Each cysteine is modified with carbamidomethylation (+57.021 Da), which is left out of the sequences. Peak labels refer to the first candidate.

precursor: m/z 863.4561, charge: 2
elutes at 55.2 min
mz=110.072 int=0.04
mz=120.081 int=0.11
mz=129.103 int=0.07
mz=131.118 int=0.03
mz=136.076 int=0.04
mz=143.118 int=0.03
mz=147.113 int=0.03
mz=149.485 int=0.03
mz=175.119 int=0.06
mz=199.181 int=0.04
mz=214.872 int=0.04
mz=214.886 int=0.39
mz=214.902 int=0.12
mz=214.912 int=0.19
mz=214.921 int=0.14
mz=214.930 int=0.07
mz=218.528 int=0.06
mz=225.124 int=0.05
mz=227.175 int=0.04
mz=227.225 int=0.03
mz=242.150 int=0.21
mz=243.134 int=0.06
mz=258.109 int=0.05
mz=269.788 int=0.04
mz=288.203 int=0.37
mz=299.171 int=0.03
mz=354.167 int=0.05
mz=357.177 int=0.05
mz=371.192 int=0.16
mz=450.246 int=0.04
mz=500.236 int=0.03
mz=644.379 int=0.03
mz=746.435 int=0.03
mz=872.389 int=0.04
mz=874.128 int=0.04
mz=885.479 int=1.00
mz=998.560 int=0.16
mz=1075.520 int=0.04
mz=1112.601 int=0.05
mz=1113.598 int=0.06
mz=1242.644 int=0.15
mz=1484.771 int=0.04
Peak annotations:
- 885.479: y9
- 288.203: y2
- 242.150: b2
- 371.192: b3
- 998.560: y10
- 1242.644: y12
- 175.119: y1
- 243.134: int EL
- 1113.598: y11
- 354.167: b3-NH3
- 357.177: int LAGD
- 225.124: b2-NH3
- 258.109: int QE
- 1484.771: y14
- 644.379: y6
- 500.236: int QELE
ID: IQELEN[Deamidated]LPGSLAGDLR 98%
Calculated mass: 1724.8945 Da
Mass error: +1.8 ppm
Cleavages seen: 9 of 15
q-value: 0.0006

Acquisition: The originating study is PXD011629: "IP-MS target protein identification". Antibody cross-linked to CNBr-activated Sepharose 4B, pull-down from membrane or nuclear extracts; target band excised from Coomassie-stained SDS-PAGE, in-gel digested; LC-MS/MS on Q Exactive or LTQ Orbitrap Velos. Sample details: material: SDS-PAGE gel band of immunoprecipitate; treatment: immunoprecipitation with monoclonal antibody; extract: antibody pull-down, in-gel digest. The digest was prepared with trypsin. Fragmentation type: HCD.